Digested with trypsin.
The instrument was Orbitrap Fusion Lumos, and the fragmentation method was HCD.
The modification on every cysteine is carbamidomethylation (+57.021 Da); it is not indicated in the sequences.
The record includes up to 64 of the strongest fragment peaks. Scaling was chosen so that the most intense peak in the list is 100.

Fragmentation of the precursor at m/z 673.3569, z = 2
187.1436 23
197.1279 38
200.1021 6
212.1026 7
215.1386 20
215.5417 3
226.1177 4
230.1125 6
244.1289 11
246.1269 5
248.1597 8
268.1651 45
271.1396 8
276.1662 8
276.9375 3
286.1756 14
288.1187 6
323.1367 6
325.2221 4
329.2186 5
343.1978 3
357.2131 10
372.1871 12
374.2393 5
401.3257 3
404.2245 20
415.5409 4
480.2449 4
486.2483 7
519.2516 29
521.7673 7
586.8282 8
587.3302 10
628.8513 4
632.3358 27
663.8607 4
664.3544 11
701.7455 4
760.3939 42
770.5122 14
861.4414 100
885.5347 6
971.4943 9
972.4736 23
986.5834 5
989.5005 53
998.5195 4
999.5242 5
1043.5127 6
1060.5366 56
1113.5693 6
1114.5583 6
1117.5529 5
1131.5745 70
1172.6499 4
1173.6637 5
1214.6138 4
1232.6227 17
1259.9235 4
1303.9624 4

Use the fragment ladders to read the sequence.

Precursor: m/z 673.3569; charge: 2+; neutral mass: 1344.699 Da.

The y series is read from the C-terminus and starts from water plus a proton (19.018):
y2 276.1662: +257.1484 = a gap that fits E + K, or R + T (order open)
y3 404.2245: +128.0583 = Q
y4 519.2516: +115.0271 = D
y5 632.3358: +113.0842 = L/I
y6 760.3939: +128.0581 = Q
y7 861.4414: +101.0475 = T
y8 989.5005: +128.0591 = Q
y9 1060.5366: +71.0361 = A
y10 1131.5745: +71.0379 = A
y11 1232.6227: +101.0482 = T
Last y ion to MH+: 113.08 = L/I

Reading the b ions from the N-terminus, with a proton (1.007) as the start:
b2 215.1386: +214.1313 = a gap that fits L/I + T (order open)
b3 286.1756: +71.0370 = A
b4 357.2131: +71.0375 = A

Reading, N- to C-terminus: LTAAQTQLDQ<gap 257.1484> (unresolved stretches are given as masses). Mass does not tell L from I, so L stands for either.

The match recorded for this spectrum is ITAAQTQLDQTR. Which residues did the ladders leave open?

TR weighs 257.149, for the gap of 257.1484.
Calculated mass 1344.700 Da; observed 1344.699 Da.

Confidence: very high, 99%
Labelled peaks: 276.1662 y2, 404.2245 y3, 519.2516 y4, 632.3358 y5, 760.3939 y6, 861.4414 y7, 989.5005 y8, 1060.5366 y9, 1131.5745 y10, 1232.6227 y11, 215.1386 b2, 286.1756 b3, 357.2131 b4, 372.1871 y6-NH3²⁺, 971.4943 y8-H2O, 972.4736 y8-NH3, 486.2483 y8-H2O²⁺, 1043.5127 y9-NH3, 521.7673 y9-H2O²⁺, 1113.5693 y10-H2O, 1214.6138 y11-H2O, 197.1279 b2-H2O, 268.1651 b3-H2O, 187.1436 a2, 329.2186 a4, 664.3544 prec-H2O²⁺, 200.1021 internal-AQ, 212.1026 internal-QT-H2O, 226.1177 internal-TAA-H2O, 230.1125 internal-QT, 244.1289 internal-TAA, 271.1396 internal-AAQ, 343.1978 internal-TQL